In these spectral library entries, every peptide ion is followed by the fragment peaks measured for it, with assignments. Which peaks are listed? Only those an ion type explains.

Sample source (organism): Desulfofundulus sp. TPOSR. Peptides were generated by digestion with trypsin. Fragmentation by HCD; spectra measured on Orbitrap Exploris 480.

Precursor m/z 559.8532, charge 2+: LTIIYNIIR
136.08	17	imm Y
175.12	11	y1
187.14	36	a2
197.13	16	b2-H2O
199.18	13	internal-II-CO
215.14	36	b2
227.18	7	internal-II
271.18	3	y2-NH3
310.21	33	b3-H2O
328.23	6	b3
391.20	5	internal-IYN
401.29	3	y3
504.29	5	internal-IIYN
515.33	20	y4
678.40	100	y5
791.48	93	y6
904.57	72	y7
1005.62	24	y8
Est. probability: 0.99

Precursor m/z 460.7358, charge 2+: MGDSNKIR
104.05	88	imm M
161.08	5	a2
175.12	16	y1
189.07	10	b2
288.20	9	y2
304.10	6	b3
309.19	12	y5 2+
366.71	11	y6 2+
386.71	4	y7-NH3 2+
395.22	39	y7 2+
416.30	6	y3
451.73	4	precursor-H2O 2+
452.22	13	precursor-NH3 2+
530.35	10	y4
617.37	36	y5
732.40	29	y6
771.41	6	y7-H2O
772.41	8	y7-NH3
789.43	100	y7
Est. probability: 0.99

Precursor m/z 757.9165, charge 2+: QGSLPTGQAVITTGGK
101.07	4	a1
129.10	3	y1-H2O
186.09	17	b2
199.11	4	internal-PT
245.13	3	a3
255.11	19	b3-H2O
256.09	4	b3-NH3
261.16	6	y3
273.12	26	b3
358.21	7	a4
362.21	8	y4
368.19	16	b4-H2O
369.18	3	b4-NH3
384.19	6	internal-PTGQ
386.20	7	b4
463.25	18	y5
554.29	7	internal-PTGQAV
556.31	5	y12-H2O 2+
565.32	37	y12 2+
576.34	14	y6
621.86	5	y13 2+
675.40	7	y7
746.44	11	y8
748.91	33	precursor-H2O 2+
823.40	3	b9-NH3
931.52	18	y10
1032.57	11	y11
1111.61	6	y12-H2O
1129.63	100	y12
1242.71	4	y13
1329.75	3	y14
Est. probability: 0.99

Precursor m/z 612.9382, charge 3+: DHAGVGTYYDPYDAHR
110.07	8	imm H
136.08	100	imm Y
175.12	12	y1
253.09	15	b2
279.10	6	internal-YD
324.13	6	b3
379.68	49	y6 2+
381.15	6	b4
383.22	14	y3
437.20	5	y7 2+
480.22	14	b5
498.24	22	y4
537.25	8	b6
620.28	21	b7-H2O
638.29	24	b7
661.30	23	y5
758.36	92	y6
783.34	19	b8-H2O
801.36	16	b8
873.39	23	y7
1036.45	10	y8
1079.44	12	b10
Est. probability: 0.99

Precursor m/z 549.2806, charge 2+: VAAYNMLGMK
129.10	12	y1-H2O
136.08	55	imm Y
143.12	95	a2
147.11	7	y1
171.11	100	b2
242.15	15	b3
335.18	21	y3
349.15	9	internal-AYN
448.26	13	y4
579.30	13	y5
693.35	45	y6
856.41	43	y7
927.44	85	y8
998.48	55	y9
Est. probability: 0.99